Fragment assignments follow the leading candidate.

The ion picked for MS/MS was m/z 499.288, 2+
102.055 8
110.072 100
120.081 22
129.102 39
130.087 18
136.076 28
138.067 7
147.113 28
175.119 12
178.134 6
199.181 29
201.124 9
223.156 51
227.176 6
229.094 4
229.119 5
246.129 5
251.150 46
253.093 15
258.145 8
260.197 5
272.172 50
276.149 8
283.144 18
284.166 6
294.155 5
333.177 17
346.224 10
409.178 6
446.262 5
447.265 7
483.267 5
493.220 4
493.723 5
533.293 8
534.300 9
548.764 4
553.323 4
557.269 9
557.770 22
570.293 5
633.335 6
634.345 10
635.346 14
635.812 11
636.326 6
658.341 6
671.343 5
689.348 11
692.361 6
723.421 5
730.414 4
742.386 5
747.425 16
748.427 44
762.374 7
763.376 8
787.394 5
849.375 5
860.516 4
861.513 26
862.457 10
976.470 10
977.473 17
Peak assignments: y1 +K 147.11, y3 +GE 333.18, y4 +L 446.26, y5 +S 533.29, y6 +T 634.35, y7 +L 747.43, y8 +L 860.52, b2 +HL 251.15, y1-H2O 129.10, y1-NH3 130.09, y2-H2O 258.15, b3-H2O 346.22, b5-H2O 534.30, a2 223.16, Imm-E 102.06, Imm-H 110.07
What it could be:
1. HLLTSLGEK - 0.99
Explained intensity: 42%
Backbone bonds with an ion: 7 of 8
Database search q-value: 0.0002

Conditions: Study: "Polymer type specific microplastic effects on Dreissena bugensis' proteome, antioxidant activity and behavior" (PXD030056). The sample was sourced from Dreissena rostriformis bugensis. The sample: material: digestive gland. Digestion of the proteins employed trypsin. Instrument for these spectra: Q Exactive HF-X.